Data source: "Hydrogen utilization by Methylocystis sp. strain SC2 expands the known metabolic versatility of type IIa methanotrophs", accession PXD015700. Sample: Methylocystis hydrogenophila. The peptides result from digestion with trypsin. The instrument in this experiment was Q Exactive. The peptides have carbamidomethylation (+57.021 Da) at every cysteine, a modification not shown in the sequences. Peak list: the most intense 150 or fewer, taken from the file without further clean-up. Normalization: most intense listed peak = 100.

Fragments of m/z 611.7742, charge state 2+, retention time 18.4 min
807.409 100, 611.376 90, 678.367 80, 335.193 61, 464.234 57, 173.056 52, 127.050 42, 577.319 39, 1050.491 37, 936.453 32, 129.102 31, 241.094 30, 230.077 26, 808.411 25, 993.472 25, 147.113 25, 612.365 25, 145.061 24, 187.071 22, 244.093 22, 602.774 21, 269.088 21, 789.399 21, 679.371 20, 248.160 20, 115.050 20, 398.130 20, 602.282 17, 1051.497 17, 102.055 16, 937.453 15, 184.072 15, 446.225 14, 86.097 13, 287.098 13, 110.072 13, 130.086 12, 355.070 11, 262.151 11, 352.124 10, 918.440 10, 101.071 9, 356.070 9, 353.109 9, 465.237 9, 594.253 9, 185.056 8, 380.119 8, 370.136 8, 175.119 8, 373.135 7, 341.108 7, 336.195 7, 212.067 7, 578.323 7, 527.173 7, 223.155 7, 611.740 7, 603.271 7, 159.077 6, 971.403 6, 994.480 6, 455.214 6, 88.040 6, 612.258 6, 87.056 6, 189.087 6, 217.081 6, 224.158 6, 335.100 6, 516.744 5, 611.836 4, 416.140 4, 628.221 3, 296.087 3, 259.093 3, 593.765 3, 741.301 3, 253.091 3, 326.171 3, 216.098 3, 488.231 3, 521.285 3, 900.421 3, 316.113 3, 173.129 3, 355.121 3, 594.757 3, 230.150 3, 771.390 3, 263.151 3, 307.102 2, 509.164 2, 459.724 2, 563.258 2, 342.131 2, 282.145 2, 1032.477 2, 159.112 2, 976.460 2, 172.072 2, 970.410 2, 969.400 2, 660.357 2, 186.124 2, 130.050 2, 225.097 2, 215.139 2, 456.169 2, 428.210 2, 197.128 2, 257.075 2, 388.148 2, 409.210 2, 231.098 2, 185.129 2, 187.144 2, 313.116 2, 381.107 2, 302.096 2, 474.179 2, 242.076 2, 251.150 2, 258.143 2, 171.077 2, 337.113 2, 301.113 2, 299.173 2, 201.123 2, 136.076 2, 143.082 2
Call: GDGGEETIESTK
Est. probability: 99%
PTMs: none
Precursor error: -1.8 ppm
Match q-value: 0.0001
Precursor neutral mass: 1221.534 Da
Ion assignments: y1 = 147.11, y2 = 248.16, y3 = 335.19, y4 = 464.23, y5 = 577.32, y6 = 678.37, y7 = 807.41, y8 = 936.45, y9 = 993.47, y10 = 1050.49, b2 = 173.06, b3 = 230.08, b4 = 287.10, b5 = 416.14, y1-H2O = 129.10, y1-NH3 = 130.09, y2-H2O = 230.15, y4-H2O = 446.23, y6-H2O = 660.36, y7-H2O = 789.40, y8-H2O = 918.44, y8-H2O²⁺ = 459.72, y9-H2O²⁺ = 488.23, y10-H2O = 1032.48, y10-H2O²⁺ = 516.74, b3-H2O = 212.07, b4-H2O = 269.09, b5-H2O = 398.13, b6-H2O = 527.17, b7-H2O = 628.22, b8-H2O = 741.30, a2 = 145.06, a5 = 388.15, prec-H2O²⁺ = 602.77, int(GG-CO) = 87.06, int(GG) = 115.05, int(GE-CO) = 159.08, int(ST-H2O) = 171.08, int(GE) = 187.07, int(TI-CO) = 187.14, int(ST) = 189.09, int(TI-H2O) = 197.13, int(TI) = 215.14, int(ES) = 217.08, int(ET) = 231.10, int(GGE) = 244.09, int(EE) = 259.09, int(GEE) = 316.11, int(GGEE) = 373.14, imm. L/I = 86.10, imm. D = 88.04, imm. E = 102.06, y3 13C = 336.20, y4 13C = 465.24, y5 13C = 578.32, prec-H2O²⁺ 13C = 603.27, y6 13C = 679.37, y7 13C = 808.41, y8 13C = 937.45, y9 13C = 994.48, y10 13C = 1051.50